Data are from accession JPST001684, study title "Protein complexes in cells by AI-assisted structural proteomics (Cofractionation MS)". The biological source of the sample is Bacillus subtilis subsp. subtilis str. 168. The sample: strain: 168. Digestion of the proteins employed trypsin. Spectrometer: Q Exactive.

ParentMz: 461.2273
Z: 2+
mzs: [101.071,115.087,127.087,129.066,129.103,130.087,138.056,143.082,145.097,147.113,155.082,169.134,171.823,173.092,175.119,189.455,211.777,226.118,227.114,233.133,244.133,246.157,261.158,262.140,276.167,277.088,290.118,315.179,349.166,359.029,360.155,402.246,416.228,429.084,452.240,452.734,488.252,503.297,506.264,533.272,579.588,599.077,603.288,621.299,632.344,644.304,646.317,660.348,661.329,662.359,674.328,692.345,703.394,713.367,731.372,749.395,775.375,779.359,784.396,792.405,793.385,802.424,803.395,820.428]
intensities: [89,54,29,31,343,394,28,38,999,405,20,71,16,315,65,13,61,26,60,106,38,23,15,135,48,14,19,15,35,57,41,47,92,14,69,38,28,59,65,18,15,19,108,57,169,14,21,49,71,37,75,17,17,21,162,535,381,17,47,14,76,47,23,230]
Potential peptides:
1. AAM[Oxidation]ETGVAR (confidence 0.90)
Modified residues: oxidation on M3
Chemical formula: C36H64N12O14S
Error: +1.6 ppm
Bond coverage: 6 of 8
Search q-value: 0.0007
Source protein: Bifunctional malic/malolactic enzyme (ytsJ, O34962)
Species: Bacillus subtilis
Neutral mass: 920.440 Da
Stretches of unproven order: G6-V7
Peak assignments:
a2+ 115.087
b2+ 143.082
y1+ 175.119
b3-CH4SO+ 226.118
y2+ 246.157
b3+ 290.118
y4+ 402.246
y5+ 503.297
y6+ 632.344